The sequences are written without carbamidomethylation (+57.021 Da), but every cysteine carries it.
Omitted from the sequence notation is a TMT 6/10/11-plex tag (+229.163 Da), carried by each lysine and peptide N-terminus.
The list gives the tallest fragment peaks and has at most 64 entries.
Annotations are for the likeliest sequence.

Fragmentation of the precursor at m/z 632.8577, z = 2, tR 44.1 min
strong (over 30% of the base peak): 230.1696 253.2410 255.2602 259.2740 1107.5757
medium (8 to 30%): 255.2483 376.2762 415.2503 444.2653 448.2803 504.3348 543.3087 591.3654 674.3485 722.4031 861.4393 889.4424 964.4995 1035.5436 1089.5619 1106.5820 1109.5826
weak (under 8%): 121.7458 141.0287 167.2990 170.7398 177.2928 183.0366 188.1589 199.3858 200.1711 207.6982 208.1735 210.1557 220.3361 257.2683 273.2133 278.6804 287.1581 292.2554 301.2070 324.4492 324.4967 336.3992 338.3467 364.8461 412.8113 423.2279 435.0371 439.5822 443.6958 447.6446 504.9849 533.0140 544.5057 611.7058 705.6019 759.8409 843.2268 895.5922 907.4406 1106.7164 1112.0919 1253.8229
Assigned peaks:
- 376.2762: y1 +K
- 504.3348: y2 +Q
- 591.3654: y3 +S
- 722.4031: y4 +M
- 964.4995: y6 +NQ
- 301.2070: b1 +A
- 415.2503: b2 +N
- 543.3087: b3 +Q
- 674.3485: b4 +M
- 889.4424: b6 +SQ
- 273.2133: a1
- 861.4393: a6
- 230.1696: whole tag
Candidate: ANQMSQK
Probability: 0.99
Modifications: only the fixed ones; Elemental formula: C47[13C]8H95N13[15N]2O16S; Precursor mass error: -0.2 ppm; Matched intensity: 23%; Cleavages seen: 6 of 6; Protein match: Cilia- and flagella-associated protein 45 (MGAL_10B036346, A0A8B6EZW6); Residues: 435-441; Precursor neutral mass: 1263.701 Da; Residues whose order the peaks leave open: none

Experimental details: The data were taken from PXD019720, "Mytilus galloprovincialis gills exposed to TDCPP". Source organism: Mytilus galloprovincialis. The sample: run type: fraction series; material: gills; mixed conditions: control, solvent control (acetone) and TDCPP 10 µg/L at 7 and 28 days; extract: high pH reversed-phase peptide fraction; fraction: fraction 5. Protease for the digest: trypsin. Acquisition instrument: LTQ Orbitrap Elite.